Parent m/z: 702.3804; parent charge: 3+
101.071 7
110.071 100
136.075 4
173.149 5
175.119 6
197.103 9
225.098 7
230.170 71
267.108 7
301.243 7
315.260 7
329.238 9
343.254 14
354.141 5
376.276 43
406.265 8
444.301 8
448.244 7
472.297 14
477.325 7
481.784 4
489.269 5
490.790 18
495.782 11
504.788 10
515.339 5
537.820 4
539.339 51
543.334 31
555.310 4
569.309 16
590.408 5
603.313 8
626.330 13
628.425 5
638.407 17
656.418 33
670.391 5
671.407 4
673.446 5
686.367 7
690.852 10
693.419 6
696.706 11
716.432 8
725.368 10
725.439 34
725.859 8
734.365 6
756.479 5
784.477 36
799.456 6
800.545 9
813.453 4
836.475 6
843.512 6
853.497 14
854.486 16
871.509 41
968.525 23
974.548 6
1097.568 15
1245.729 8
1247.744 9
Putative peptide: (+229.16)-IEALQSHENESVYK(+229.16)
Certainty: 99%
Chemical formula: C87[13C]8H151N21[15N]2O30; Precursor mass error: -0.6 ppm; Bonds covered: 13 of 13; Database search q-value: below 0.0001; Precursor neutral mass: 2104.119 Da
Fragment assignments: 101.071 imm. Q, 110.071 imm. H, 136.075 imm. Y, 197.103 internal-SH-CO, 225.098 internal-SH, 230.170 tag ion, 267.108 internal-HE, 315.260 a1, 343.254 b1, 354.141 internal-SHE, 376.276 y1, 444.301 a2, 472.297 b2, 495.782 b7-H2O²⁺, 504.788 b7²⁺, 515.339 a3, 539.339 y2, 543.334 b3, 569.309 b8²⁺, 626.330 b9²⁺, 628.425 a4, 638.407 y3, 656.418 b4, 690.852 b10²⁺, 696.706 prec-NH3³⁺, 725.368 y10²⁺, 725.439 y4, 725.859 b11-NH3²⁺, 734.365 b11²⁺, 756.479 a5, 784.477 b5, 836.475 y5-H2O, 843.512 a6, 853.497 b6-H2O, 854.486 y5, 871.509 b6, 968.525 y6, 1097.568 y7

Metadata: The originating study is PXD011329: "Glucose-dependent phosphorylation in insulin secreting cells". Sample source (organism): Rattus norvegicus. The sample: strain: INS-1E; material: cell lysate; medium: Krebs-Ringer bicarbonate HEPES buffer; multiplexed conditions: high glucose 16.7 mM and low glucose 2.5 mM at 5, 30 and 60 min. Proteins were cut into peptides with trypsin. These spectra were measured on LTQ Orbitrap Elite.